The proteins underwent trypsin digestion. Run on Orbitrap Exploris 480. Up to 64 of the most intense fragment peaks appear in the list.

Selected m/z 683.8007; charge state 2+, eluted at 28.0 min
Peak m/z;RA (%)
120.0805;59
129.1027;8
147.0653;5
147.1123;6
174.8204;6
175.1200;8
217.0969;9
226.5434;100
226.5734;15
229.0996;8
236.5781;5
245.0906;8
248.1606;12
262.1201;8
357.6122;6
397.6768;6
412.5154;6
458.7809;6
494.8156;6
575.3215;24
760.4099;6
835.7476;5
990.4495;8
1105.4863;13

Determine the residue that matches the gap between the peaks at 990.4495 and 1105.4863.
The difference is 115.0368, which corresponds to aspartate (D), residue mass 115.0269.

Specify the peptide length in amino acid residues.
It contains 12 residues.

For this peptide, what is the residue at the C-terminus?
K, that is, lysine.

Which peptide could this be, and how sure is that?
FNDDDGQPMVTK, very high

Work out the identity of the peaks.
120.0805 immonium F; 129.1027 y1-H2O; 147.1123 y1; 229.0996 internal PM; 245.0906 b2-NH3; 248.1606 y2; 262.1201 b2; 575.3215 y5; 760.4099 y7; 990.4495 y9; 1105.4863 y10

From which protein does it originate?
6-phosphogluconate dehydrogenase, decarboxylating (FOMPIDRAFT_1021897, S8G1G7, Fomitopsis schrenkii), residues 243 to 254.